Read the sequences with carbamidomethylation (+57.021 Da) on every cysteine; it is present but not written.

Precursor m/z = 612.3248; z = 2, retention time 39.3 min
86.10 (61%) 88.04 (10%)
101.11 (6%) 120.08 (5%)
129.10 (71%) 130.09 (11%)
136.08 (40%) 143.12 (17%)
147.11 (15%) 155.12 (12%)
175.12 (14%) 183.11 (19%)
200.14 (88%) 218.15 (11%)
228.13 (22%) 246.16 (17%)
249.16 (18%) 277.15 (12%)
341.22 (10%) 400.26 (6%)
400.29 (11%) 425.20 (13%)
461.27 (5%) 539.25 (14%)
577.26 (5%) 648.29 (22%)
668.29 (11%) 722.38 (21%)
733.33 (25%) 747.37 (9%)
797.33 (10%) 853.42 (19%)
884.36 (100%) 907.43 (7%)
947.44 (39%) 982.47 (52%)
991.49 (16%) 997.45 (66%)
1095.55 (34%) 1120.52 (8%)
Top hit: KLEMGGFSGVAK, probability 99%
PTMs: none | Elemental formula: C54H90N14O16S | Theoretical neutral mass: 1222.6380 Da | Precursor mass error: -2.4 ppm | Share of listed intensity explained: 43% | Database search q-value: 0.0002 | Protein match: Putative tropomodulin (G4VJX4) | Location: 162-173 | Species: Schistosoma mansoni | Precursor neutral mass: 1222.635 Da | Residues the ladder does not order: G5-F7, S8-G9
Annotation: 200.14 y2-H2O, 129.10 y1-H2O, 86.10 imm L/I, 982.47 y10, 1095.55 y11, 722.38 y8, 853.42 y9, 147.11 y1, 218.15 y2, 130.09 y1-NH3, 907.43 b9, 101.11 a1, 461.27 y5, 120.08 imm F
Probable co-eluting peptide: NLLSEENYDK (2+, m/z 612.79): 228.13 b2, 341.22 b3, 425.20 y3, 539.25 y4, 668.29 y5, 797.33 y6, 884.36 y7, 997.45 y8

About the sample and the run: organism=Schistosoma mansoni. Reanalysis of shotgun proteomics data from dissected esophageal fragments of adult Schistosoma mansoni worms, aimed at characterising esophageal gland proteins (such as MEG proteins) as potential vaccine antigens. The original design compared esophageal fragments with the posterior male body as a reference proteome. The sample: material: esophageal fragment of adult worm; time: adult, 45 days after mouse infection. Digestion enzyme: trypsin. Tandem mass spectra were obtained on Q Exactive HF.